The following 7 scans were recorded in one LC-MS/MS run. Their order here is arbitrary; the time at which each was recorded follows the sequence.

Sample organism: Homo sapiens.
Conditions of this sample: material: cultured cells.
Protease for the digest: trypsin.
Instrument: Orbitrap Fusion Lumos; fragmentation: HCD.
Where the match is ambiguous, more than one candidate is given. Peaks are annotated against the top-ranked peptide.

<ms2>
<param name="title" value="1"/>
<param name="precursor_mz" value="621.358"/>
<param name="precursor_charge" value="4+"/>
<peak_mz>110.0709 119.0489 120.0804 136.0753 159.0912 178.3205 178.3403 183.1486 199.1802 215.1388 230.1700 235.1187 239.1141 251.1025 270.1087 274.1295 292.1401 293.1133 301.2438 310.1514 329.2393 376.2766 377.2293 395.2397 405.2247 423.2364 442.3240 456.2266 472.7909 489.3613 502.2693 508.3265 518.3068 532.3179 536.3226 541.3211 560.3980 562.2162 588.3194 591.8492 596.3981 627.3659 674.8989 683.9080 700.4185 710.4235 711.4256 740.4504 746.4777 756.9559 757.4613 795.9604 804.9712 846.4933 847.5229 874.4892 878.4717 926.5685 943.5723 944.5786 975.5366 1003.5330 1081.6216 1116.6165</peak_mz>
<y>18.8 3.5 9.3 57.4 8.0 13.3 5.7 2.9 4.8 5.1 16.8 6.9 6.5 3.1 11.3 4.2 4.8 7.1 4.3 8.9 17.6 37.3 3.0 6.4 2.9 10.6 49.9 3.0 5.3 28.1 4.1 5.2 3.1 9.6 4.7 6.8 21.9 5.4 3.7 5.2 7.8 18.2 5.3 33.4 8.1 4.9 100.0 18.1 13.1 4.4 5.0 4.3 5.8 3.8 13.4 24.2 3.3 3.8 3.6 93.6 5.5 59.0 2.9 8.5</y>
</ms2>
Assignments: 376.2766 is y1; 489.3613 is y2; 560.3980 is y3; 746.4777 is y4; 847.5229 is y5; 944.5786 is y6; 472.7909 is y6^2; 541.3211 is y7^2; 591.8492 is y8^2; 627.3659 is y9^2; 683.9080 is y10^2; 740.4504 is y11^2; 804.9712 is y12^2; 329.2393 is b1; 442.3240 is b2; 596.3981 is b4; 711.4256 is b5; 874.4892 is b6; 1003.5330 is b7; 1116.6165 is b8; 926.5685 is y6-H2O; 532.3179 is y7-H2O^2; 674.8989 is y10-H2O^2; 795.9604 is y12-H2O^2; 301.2438 is a1; 846.4933 is a6; 975.5366 is a7; 235.1187 is internal HP; 239.1141 is internal TH; 270.1087 is internal PGD; 292.1401 is internal ATH-H2O; 293.1133 is internal YE; 310.1514 is internal ATH; 423.2364 is internal LATH; 456.2266 is internal PTWA; 562.2162 is internal PGDYE; 110.0709 is imm H; 136.0753 is imm Y; 159.0912 is imm W; 230.1700 is cleaved tag
First choice: (+229.16)-VLPGDYEILATHPTWALK(+229.16) (0.99)
tR = 85.7 min

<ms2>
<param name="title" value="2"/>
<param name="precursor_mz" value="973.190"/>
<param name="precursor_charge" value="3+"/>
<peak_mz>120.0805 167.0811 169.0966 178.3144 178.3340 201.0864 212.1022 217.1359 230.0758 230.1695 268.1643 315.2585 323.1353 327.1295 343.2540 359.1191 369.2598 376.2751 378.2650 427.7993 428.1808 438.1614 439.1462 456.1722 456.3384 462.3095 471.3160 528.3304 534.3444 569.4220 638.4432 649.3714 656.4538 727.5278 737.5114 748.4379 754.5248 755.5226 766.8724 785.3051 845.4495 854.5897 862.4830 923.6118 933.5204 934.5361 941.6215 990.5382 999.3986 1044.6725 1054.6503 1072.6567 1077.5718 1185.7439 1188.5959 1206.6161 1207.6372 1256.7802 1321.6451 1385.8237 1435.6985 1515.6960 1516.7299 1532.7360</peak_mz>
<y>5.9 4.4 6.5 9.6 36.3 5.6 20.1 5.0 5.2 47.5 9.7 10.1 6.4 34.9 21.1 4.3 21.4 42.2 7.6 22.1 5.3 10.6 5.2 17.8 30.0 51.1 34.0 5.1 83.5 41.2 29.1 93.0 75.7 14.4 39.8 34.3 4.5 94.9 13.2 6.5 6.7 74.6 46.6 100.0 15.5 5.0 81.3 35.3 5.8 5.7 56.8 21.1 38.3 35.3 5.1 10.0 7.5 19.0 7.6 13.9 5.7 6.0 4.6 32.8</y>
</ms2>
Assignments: 376.2751 is y1; 534.3444 is y3; 649.3714 is y4; 748.4379 is y5; 862.4830 is y6; 933.5204 is y7; 990.5382 is y8; 1077.5718 is y9; 1206.6161 is y10; 1321.6451 is y11; 1532.7360 is y13; 766.8724 is y13^2; 343.2540 is b1; 456.3384 is b2; 569.4220 is b3; 656.4538 is b4; 755.5226 is b5; 854.5897 is b6; 941.6215 is b7; 1072.6567 is b8; 1185.7439 is b9; 1256.7802 is b10; 1385.8237 is b11; 845.4495 is y6-NH3; 1188.5959 is y10-H2O; 638.4432 is b4-H2O; 737.5114 is b5-H2O; 923.6118 is b7-H2O; 1054.6503 is b8-H2O; 315.2585 is a1; 727.5278 is a5; 1044.6725 is a8; 201.0864 is internal AE; 212.1022 is internal PN; 230.0758 is internal ND; 327.1295 is internal PND; 359.1191 is internal NDE; 456.1722 is internal EPND; 230.1695 is cleaved tag
First choice: (+229.16)-ILLSVVSMLAEPNDESGANVDASK(+229.16) (0.99)
tR = 106.5 min

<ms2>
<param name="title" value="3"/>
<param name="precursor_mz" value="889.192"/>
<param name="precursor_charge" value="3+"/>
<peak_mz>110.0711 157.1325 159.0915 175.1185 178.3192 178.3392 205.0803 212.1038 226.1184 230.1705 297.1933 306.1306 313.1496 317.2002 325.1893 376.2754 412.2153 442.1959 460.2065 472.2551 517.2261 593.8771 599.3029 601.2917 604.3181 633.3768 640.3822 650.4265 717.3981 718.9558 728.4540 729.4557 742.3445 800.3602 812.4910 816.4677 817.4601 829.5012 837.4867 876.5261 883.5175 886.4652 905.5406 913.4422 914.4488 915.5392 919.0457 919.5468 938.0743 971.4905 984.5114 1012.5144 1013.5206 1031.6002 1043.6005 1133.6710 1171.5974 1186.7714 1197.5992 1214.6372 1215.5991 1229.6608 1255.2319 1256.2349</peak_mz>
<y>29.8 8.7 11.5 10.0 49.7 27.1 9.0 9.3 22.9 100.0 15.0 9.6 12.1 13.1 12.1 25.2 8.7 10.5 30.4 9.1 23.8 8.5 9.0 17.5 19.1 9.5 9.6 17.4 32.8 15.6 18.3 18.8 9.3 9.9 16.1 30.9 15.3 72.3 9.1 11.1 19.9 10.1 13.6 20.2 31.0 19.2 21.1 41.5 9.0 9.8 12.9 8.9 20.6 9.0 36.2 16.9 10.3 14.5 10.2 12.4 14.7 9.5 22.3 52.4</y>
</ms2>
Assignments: 376.2754 is y1; 633.3768 is y3; 829.5012 is y5; 1186.7714 is y6; 593.8771 is y6^2; 650.4265 is y7^2; 718.9558 is y8^2; 317.2002 is b1; 604.3181 is b4; 717.3981 is b5; 816.4677 is b6; 915.5392 is b7; 1043.6005 is b8; 1229.6608 is b9; 919.0457 is b12^2; 883.5175 is prec-NH3^3; 110.0711 is imm H; 159.0915 is imm W; 230.1705 is cleaved tag; 919.5468 is b12^2 isotope
First choice: (+229.16)-STGELVVQWHLK(+229.16)PVEQK(+229.16) (0.99)
tR = 59.3 min

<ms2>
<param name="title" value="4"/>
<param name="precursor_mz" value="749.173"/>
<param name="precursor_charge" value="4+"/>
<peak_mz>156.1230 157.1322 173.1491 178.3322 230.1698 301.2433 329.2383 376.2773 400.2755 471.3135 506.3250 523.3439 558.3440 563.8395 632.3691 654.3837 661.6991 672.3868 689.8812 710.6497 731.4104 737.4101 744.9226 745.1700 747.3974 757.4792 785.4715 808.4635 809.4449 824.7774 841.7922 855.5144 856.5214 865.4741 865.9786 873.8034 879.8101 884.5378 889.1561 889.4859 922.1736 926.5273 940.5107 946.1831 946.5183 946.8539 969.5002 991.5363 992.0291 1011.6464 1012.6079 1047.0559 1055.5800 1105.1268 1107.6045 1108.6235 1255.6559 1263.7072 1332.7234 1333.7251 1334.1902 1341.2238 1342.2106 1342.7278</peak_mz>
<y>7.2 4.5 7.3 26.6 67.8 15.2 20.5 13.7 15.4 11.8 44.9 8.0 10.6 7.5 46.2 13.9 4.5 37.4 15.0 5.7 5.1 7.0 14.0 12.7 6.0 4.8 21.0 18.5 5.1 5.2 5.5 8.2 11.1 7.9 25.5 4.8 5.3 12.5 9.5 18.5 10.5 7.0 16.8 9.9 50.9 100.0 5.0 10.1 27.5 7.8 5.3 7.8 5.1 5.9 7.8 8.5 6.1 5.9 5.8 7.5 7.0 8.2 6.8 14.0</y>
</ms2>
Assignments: 376.2773 is y1; 523.3439 is y2; 654.3837 is y3; 1011.6464 is y4; 506.3250 is y4^2; 563.8395 is y5^2; 632.3691 is y6^2; 689.8812 is y7^2; 747.3974 is y8^2; 991.5363 is y10^2; 1055.5800 is y11^2; 841.7922 is y15^3; 865.4741 is y16^3; 889.1561 is y17^3; 329.2383 is b1; 400.2755 is b2; 471.3135 is b3; 558.3440 is b4; 672.3868 is b5; 785.4715 is b6; 884.5378 is b7; 1012.6079 is b8; 808.4635 is b11^2; 865.9786 is b12^2; 992.0291 is b14^2; 1047.0559 is y11-NH3^2; 301.2433 is a1; 757.4792 is a6; 744.9226 is prec-NH3^4; 230.1698 is cleaved tag; 745.1700 is prec-NH3^4 isotope; 889.4859 is y17^3 isotope
First choice: (+229.16)-VAASNIVQMK(+229.16)DDHDK(+229.16)MFK(+229.16) (0.99)
tR = 55.0 min

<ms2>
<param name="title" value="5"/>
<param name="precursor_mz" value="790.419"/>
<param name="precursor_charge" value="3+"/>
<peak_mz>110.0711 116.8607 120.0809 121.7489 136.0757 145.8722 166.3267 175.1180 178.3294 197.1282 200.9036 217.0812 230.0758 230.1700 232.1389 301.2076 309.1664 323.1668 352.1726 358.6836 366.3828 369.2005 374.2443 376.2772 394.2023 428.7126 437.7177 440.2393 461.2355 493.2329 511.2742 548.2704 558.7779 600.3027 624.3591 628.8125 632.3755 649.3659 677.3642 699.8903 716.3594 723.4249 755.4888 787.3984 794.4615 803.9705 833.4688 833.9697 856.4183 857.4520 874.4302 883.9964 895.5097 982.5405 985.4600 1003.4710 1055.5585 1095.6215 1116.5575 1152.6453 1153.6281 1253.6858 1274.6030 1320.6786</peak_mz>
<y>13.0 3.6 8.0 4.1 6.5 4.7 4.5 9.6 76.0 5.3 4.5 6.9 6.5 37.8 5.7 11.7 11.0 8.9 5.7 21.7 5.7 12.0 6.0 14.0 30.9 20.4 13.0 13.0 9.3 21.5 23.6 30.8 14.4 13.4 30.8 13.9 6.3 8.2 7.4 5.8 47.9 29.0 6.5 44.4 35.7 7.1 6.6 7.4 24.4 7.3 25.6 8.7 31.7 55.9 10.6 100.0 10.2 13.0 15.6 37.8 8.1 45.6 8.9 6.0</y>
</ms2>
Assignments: 175.1180 is y1; 232.1389 is y2; 369.2005 is y3; 440.2393 is y4; 511.2742 is y5; 624.3591 is y6; 723.4249 is y7; 794.4615 is y8; 895.5097 is y9; 982.5405 is y10; 1095.6215 is y11; 1152.6453 is y12; 1253.6858 is y13; 301.2076 is b1; 461.2355 is b2; 548.2704 is b3; 716.3594 is b5; 787.3984 is b6; 874.4302 is b7; 1003.4710 is b8; 1116.5575 is b9; 352.1726 is y3-NH3; 856.4183 is b7-H2O; 985.4600 is b8-H2O; 217.0812 is internal SE; 110.0711 is imm H; 230.1700 is cleaved tag
First choice: (+229.16)-AC(+57.02)SPAASEITGLSTAVLAAHGR (0.99)
tR = 65.5 min

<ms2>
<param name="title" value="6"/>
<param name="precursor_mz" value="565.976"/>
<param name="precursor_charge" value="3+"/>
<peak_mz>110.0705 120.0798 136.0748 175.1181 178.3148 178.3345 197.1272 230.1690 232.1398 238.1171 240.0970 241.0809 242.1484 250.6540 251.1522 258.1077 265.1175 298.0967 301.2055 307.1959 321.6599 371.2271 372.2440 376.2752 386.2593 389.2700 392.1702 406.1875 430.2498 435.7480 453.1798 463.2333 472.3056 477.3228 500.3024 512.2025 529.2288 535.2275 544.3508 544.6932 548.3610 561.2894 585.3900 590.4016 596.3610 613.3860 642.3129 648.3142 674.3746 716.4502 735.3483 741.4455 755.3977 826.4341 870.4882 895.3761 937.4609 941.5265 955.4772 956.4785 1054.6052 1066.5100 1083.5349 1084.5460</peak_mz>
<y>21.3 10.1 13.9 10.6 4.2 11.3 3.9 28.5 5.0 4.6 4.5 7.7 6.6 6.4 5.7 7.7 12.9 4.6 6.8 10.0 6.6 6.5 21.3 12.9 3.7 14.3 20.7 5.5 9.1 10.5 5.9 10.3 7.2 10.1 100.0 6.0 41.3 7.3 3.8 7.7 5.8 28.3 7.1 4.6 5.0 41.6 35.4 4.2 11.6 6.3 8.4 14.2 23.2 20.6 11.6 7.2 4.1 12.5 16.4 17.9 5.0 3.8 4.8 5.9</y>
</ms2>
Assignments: 175.1181 is y1; 232.1398 is y2; 392.1702 is y3; 529.2288 is y4; 265.1175 is y4^2; 642.3129 is y5; 321.6599 is y5^2; 755.3977 is y6; 826.4341 is y7; 955.4772 is y8; 1083.5349 is y9; 301.2055 is b1; 372.2440 is b2; 500.3024 is b3; 613.3860 is b4; 741.4455 is b5; 870.4882 is b6; 941.5265 is b7; 1054.6052 is b8; 512.2025 is y4-NH3; 937.4609 is y8-H2O; 1066.5100 is y9-NH3; 596.3610 is b4-NH3; 472.3056 is a3; 585.3900 is a4; 240.0970 is internal QE-H2O; 242.1484 is internal QL; 251.1522 is internal LH; 258.1077 is internal QE; 298.0967 is internal HC(+57.02); 110.0705 is imm H; 230.1690 is cleaved tag; 956.4785 is y8 isotope; 1084.5460 is y9 isotope
First choice: (+229.16)-AAQLQEALLHC(+57.02)GR (0.99)
tR = 49.0 min

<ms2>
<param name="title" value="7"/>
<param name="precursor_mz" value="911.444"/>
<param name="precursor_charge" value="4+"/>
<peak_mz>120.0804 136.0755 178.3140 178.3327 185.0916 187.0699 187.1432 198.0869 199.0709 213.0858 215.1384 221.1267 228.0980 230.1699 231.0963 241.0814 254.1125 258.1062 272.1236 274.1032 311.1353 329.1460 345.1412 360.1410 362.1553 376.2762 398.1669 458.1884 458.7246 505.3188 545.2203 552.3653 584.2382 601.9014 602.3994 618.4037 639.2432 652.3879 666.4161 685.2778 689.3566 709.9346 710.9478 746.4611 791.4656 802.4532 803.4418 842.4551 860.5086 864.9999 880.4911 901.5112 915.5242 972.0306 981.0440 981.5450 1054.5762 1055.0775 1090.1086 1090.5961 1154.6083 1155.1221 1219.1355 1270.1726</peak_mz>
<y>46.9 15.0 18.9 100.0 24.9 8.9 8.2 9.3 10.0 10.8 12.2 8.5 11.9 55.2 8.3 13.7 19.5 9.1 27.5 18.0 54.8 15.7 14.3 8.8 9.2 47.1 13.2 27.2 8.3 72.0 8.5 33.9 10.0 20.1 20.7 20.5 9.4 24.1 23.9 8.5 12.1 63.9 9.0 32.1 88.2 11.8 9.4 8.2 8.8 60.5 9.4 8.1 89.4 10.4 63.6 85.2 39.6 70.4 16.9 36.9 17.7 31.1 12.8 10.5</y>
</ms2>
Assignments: 376.2762 is y1; 505.3188 is y2; 618.4037 is y3; 746.4611 is y4; 552.3653 is y5^2; 601.9014 is y6^2; 666.4161 is y7^2; 709.9346 is y8^2; 791.4656 is y9^2; 864.9999 is y10^2; 915.5242 is y11^2; 981.0440 is y12^2; 1054.5762 is y13^2; 1154.6083 is y15^2; 1219.1355 is y16^2; 185.0916 is b2; 272.1236 is b3; 329.1460 is b4; 458.1884 is b5; 545.2203 is b6; 972.0306 is y12-H2O^2; 254.1125 is b3-H2O; 311.1353 is b4-H2O; 685.2778 is b8-H2O; 187.0699 is internal GE; 213.0858 is internal TE-H2O; 231.0963 is internal TE; 274.1032 is internal SGE; 345.1412 is internal ASGE; 360.1410 is internal TEE; 120.0804 is imm F; 136.0755 is imm Y; 230.1699 is cleaved tag; 602.3994 is y6^2 isotope; 981.5450 is y12^2 isotope; 1055.0775 is y13^2 isotope
First choice: (+42.01)-AASGESGTSGGGGSTEEAFMTFYSEVK(+229.16)QIEK(+229.16) (0.99)
tR = 103.6 min